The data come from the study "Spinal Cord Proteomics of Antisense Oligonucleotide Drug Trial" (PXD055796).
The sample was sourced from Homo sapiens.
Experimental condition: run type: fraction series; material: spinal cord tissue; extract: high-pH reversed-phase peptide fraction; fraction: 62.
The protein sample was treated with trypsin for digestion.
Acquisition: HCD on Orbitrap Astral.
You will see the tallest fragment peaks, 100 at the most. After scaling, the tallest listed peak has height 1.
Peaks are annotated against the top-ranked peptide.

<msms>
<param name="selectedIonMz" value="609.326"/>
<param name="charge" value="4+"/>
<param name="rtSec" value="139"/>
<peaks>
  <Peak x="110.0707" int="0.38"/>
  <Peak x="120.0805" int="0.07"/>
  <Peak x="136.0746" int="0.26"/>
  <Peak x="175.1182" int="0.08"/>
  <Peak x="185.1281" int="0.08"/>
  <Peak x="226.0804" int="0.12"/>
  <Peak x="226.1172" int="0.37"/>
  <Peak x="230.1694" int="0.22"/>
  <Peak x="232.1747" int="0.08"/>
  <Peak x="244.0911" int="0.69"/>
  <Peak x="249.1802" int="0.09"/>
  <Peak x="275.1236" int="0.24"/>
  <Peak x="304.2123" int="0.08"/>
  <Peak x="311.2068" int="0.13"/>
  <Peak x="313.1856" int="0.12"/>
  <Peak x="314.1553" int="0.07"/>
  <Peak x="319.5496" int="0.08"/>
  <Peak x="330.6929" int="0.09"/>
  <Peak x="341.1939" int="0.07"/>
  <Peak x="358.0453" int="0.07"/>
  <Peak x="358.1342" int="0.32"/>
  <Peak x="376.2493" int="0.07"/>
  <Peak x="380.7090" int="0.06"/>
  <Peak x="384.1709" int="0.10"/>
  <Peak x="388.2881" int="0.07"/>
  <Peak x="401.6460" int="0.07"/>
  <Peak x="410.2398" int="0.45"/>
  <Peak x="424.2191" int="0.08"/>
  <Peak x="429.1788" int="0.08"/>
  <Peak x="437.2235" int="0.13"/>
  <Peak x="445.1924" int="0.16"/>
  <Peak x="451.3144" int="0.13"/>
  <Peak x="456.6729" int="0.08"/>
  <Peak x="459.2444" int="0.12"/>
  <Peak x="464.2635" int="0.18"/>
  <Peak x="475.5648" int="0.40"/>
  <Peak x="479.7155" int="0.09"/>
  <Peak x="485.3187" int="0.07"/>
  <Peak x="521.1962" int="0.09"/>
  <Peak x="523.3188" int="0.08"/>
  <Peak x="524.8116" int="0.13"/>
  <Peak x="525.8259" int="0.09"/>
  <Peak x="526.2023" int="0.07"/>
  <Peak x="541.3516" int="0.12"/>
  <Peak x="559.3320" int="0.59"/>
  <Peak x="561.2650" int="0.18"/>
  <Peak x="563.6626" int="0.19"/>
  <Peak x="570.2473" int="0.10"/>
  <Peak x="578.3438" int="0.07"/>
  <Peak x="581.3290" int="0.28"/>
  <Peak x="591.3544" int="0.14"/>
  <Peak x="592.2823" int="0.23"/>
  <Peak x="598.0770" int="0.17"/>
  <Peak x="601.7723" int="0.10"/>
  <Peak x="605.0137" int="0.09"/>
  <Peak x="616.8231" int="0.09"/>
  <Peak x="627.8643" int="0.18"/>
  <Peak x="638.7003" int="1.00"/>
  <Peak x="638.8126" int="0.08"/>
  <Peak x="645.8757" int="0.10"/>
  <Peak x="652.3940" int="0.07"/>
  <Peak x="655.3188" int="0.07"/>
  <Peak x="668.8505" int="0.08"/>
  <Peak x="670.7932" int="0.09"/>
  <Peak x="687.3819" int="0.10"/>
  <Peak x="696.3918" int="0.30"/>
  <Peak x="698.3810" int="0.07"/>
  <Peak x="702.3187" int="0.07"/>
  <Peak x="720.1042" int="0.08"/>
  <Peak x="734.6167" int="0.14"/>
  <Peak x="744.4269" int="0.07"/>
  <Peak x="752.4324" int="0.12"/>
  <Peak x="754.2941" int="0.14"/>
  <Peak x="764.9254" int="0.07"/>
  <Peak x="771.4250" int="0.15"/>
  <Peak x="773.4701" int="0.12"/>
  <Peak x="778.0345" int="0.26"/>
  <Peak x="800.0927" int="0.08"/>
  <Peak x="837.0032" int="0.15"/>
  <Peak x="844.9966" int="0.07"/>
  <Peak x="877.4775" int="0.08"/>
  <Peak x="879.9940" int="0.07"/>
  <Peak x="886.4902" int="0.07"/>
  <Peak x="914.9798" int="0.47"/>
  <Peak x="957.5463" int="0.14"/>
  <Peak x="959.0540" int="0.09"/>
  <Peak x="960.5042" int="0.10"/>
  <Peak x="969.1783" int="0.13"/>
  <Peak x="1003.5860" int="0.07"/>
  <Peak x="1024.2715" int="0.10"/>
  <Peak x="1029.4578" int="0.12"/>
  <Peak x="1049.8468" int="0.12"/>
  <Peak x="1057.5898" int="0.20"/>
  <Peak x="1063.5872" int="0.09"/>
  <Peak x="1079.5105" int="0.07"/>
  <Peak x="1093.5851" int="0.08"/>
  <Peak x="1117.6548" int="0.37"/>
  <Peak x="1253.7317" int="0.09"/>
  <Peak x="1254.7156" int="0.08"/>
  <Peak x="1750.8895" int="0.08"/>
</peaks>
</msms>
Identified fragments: 110.0707 [Imm-H], 136.0746 [Imm-Y], 175.1182 [y1], 226.0804 [b2-H2O], 226.1172 [int. PGA], 244.0911 [b2], 304.2123 [y2²⁺], 313.1856 [int. GAIA], 358.1342 [b3], 410.2398 [int. PGAIA], 459.2444 [int. AIHH], 521.1962 [b4], 523.3188 [int. PGAIAI], 559.3320 [y7²⁺], 563.6626 [y12³⁺], 627.8643 [y8²⁺], 638.7003 [y15³⁺], 687.3819 [y9-H2O²⁺], 696.3918 [y9²⁺], 844.9966 [y12²⁺], 957.5463 [y15²⁺], 1003.5860 [y6-NH3], 1117.6548 [y7], 1254.7156 [y8]
Likeliest peptide: DQNYPGAIAIHHPNVAEK(+304.21)R
Reliability: 0.99
Modified residues: a TMTpro tag on K18 | Chemical formula: C101[13C]7H169N31[15N]2O31 | Calculated monoisotopic mass: 2433.2838 Da | Explained intensity: 41% | Bond coverage: 9 of 18 | Residues whose order the peaks leave open: D1-Q2, P5-A7, I8-I10, P13-E17